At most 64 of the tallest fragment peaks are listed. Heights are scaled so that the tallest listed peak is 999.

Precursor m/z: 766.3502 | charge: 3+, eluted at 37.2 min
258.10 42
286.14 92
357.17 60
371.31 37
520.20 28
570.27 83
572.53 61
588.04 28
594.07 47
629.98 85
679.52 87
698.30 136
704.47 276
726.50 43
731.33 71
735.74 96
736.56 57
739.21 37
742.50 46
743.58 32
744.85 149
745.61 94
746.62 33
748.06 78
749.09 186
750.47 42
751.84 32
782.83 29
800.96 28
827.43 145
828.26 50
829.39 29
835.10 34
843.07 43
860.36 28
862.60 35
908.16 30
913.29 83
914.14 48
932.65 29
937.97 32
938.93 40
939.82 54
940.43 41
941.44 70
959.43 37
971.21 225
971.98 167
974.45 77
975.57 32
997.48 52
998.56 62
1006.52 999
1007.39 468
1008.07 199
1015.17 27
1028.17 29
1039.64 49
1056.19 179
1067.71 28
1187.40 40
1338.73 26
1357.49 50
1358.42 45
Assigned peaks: 570.27 -> y4; 698.30 -> y5 +Q; 827.43 -> y6 +E; 940.43 -> y7 +L; 1039.64 -> y8 +V; 1338.73 -> y11 +VEA; 913.29 -> y15^2; 971.21 -> y16^2 +D; 1006.52 -> y17^2 +A; 1056.19 -> y18^2 +V; 286.14 -> b3 +DAV; 357.17 -> b4 +A; 860.36 -> b8; 959.43 -> b9 +V; 1187.40 -> b11 +VE; 629.98 -> b12^2 +A; 679.52 -> b13^2 +V; 735.74 -> b14^2 +L; 937.97 -> b17^2 +EQM(+15.99); 941.44 -> b9-H2O; 258.10 -> a3; 828.26 -> y6+i
Plausible peptides:
1) DAVADC(+57.02)DLVVEAVLEQM(+15.99)EM(+15.99)K: confident, 99%
Elemental formula: C94H157N23O37S3
Mass error: +0.6 ppm
Share of listed intensity explained: 47%

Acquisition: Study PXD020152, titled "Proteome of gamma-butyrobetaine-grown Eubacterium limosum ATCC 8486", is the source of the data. Species of origin: Eubacterium limosum. Recorded for this sample: strain: ATCC 8486; genome: CP019962.1; material: cells; treatment: gamma-butyrobetaine as growth substrate; dose: 50 mM; medium: defined anaerobic low salt medium. Enzymatic digestion was performed using trypsin. The instrument was Orbitrap Fusion. Fragment masses are of low resolution, good to about 0.5 m/z.